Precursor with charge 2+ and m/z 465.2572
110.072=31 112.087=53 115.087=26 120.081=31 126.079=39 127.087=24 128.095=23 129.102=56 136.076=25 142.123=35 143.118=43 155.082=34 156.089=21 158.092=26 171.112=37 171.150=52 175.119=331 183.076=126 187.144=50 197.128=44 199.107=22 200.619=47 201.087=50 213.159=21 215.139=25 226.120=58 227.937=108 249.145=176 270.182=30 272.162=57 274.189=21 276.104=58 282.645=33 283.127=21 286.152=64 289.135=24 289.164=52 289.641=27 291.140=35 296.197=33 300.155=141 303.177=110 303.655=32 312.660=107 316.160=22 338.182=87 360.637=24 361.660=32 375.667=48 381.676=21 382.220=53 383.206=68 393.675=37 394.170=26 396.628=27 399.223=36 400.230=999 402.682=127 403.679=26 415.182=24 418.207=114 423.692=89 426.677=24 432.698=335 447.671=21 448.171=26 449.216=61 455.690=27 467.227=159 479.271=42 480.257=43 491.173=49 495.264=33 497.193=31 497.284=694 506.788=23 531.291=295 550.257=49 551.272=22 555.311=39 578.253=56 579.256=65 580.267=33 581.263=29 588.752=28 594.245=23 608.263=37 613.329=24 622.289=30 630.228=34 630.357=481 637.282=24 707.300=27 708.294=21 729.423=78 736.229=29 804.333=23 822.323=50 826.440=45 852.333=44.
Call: (ac)-SAVVLENR - 0.99
Mods: acetylation on the N-terminus
Chemical formula: C39H68N12O14
Calculated monoisotopic mass: 928.4978 Da
Mass error: +2.2 ppm
Bonds covered: 6 of 7
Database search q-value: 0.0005
Neutral mass: 928.500 Da
Ion assignments:
m/z 112.087: imm R-NH3
m/z 158.092: y1-NH3
m/z 175.119: y1
m/z 183.076: b2-H2O
m/z 201.087: b2
m/z 270.182: internal AVV
m/z 272.162: a3
m/z 289.164: y2
m/z 300.155: b3
m/z 399.223: b4
m/z 418.207: y3
m/z 531.291: y4
m/z 613.329: y5-NH3
m/z 630.357: y5
m/z 729.423: y6

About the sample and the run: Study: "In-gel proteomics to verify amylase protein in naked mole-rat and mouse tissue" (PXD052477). Species listed for the study: Mus musculus and Heterocephalus glaber. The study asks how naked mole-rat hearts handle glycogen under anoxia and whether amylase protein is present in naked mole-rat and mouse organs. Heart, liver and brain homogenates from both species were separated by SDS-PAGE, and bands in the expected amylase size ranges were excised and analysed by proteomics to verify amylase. The sample: extract: in-gel tryptic digest. Proteins were cut into peptides with trypsin. Spectra were acquired by HCD fragmentation; the instrument was Orbitrap Exploris 480.